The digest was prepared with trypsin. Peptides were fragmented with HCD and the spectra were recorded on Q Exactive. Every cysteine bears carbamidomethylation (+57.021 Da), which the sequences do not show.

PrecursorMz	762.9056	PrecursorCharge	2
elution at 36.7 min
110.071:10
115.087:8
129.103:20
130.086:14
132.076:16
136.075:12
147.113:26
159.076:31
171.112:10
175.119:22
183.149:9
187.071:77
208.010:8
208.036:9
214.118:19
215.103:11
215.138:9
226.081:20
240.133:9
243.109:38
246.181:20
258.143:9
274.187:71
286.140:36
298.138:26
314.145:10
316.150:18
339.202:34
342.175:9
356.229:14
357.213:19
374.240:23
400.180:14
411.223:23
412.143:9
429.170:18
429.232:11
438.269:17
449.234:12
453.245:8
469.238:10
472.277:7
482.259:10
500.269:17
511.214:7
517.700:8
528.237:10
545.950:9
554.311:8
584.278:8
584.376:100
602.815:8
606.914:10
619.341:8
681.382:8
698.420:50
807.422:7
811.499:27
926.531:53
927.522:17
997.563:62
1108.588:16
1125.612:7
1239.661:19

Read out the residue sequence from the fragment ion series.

Precursor (2+) at m/z 762.9056: neutral mass 1523.797 Da.

y series | from C-terminus | start H2O + H+ (19.018):
y1 147.113: +128.095 = K
y2 246.181: +99.068 = V
y3 374.240: +128.059 = Q
y5 584.376: +210.136 = possibly L/I + P
y6 698.420: +114.044 = N
y7 811.499: +113.079 = L/I
y8 926.531: +115.032 = D
y9 997.563: +71.032 = A
y10 1125.612: +128.049 = Q
y11 1239.661: +114.049 = N
Last y ion to whole peptide (MH+): 285.14 = possibly E + R, or V + W

b series read N-terminus first; origin at a proton (1.007):
b(n) 187.071: +186.064 = possibly W, or A + D, or E + G
b(n) 286.140: +99.069 = V
b(n) 400.180: +114.040 = N
b(n) 528.237: +128.057 = Q

The steps fix <186.064>VNQADLN<210.136>QVK, where a mass stands for residues that they leave open. Any L could be I.

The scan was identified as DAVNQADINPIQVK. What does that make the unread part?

186.064 = DA (calculated 186.064)
210.136 = PI (calculated 210.137)
The peptide's calculated mass is 1523.794 Da.

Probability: 0.99
Peak assignments: 129.103 is y1-H2O+, 130.086 is y1-NH3+, 147.113 is y1+, 159.076 is a2+, 171.112 is int AV, 187.071 is b2+, 214.118 is int VN, 243.109 is int NQ, 246.181 is y2+, 258.143 is a3+, 286.140 is b3+, 314.145 is int NQA, 339.202 is int PIQ, 342.175 is int VNQ, 356.229 is y3-H2O+, 357.213 is y3-NH3+, 374.240 is y3+, 400.180 is b4+, 429.170 is int NQAD, 438.269 is int INPI, 453.245 is int NPIQ, 511.214 is b5-NH3+, 528.237 is b5+, 554.311 is y10-H2O++, 584.376 is y5+, 681.382 is y6-NH3+, 698.420 is y6+, 811.499 is y7+, 926.531 is y8+, 997.563 is y9+, 1108.588 is y10-NH3+, 1125.612 is y10+, 1239.661 is y11+